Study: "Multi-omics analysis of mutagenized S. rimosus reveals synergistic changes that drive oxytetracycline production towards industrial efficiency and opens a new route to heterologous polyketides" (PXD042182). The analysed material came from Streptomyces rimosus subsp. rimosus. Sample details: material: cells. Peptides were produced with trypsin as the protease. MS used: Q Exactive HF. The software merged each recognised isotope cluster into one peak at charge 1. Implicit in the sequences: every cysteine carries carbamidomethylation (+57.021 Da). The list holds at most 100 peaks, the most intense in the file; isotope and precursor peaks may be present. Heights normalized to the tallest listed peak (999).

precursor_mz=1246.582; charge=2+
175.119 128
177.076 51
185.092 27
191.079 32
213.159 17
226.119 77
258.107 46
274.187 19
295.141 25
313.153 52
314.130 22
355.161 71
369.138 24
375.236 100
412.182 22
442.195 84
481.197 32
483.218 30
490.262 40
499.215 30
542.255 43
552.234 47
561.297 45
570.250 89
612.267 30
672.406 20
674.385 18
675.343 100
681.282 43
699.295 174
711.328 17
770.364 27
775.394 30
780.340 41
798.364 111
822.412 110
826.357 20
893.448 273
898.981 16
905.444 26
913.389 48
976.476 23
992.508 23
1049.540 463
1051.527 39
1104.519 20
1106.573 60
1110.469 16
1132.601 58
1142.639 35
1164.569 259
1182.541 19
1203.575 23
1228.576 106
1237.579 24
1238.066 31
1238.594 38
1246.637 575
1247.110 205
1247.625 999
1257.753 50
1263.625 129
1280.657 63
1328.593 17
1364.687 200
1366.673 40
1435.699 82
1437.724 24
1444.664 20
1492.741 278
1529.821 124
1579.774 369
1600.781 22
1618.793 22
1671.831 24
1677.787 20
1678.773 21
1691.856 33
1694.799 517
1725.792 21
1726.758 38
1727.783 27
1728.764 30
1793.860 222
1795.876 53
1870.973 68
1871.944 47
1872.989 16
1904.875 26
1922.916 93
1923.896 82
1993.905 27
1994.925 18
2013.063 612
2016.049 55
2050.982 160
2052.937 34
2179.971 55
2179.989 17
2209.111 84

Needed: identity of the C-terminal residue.
It is arginine (R).

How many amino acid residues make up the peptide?
The peptide is 25 residues long.

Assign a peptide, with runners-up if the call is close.
SPQEGAEVDSGATVDGVAFNADTVR
Confidence in the match: very strong, 99%

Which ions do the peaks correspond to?
1694.799 y17, 1049.540 y10, 1579.774 y16, 1492.741 y15, 893.448 y8, 1164.569 y11, 1793.860 y18, 1364.687 y13, 699.295 b7, 2050.982 y21, 1263.625 y12, 175.119 y1, 798.364 b8, 822.412 y7, 675.343 y6, 375.236 y3, 1922.916 y19, 570.250 b6, 442.195 b4, 1435.699 y14, 226.119 int PQ, 355.161 int PQE, 313.153 b3, 913.389 b9, 552.234 b6-H2O, 258.107 int QE, 561.297 y5, 681.282 b7-H2O, 542.255 a6, 490.262 y4, 481.197 b5-H2O, 499.215 b5, 612.267 int PQEGAE, 483.218 int PQEGA, 770.364 a8, 185.092 b2, 1904.875 y19-H2O, 295.141 b3-H2O, 1237.579 parent-H2O 2+, 992.508 y9, 412.182 int PQEG, 1677.787 y17-NH3, 274.187 y2, 2179.989 y22, 1328.593 b14, 1110.469 b12-H2O

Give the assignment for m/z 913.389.
Peak m/z 913.389 -> b9: the first 9 residues (SPQEGAEVD), charge 1+.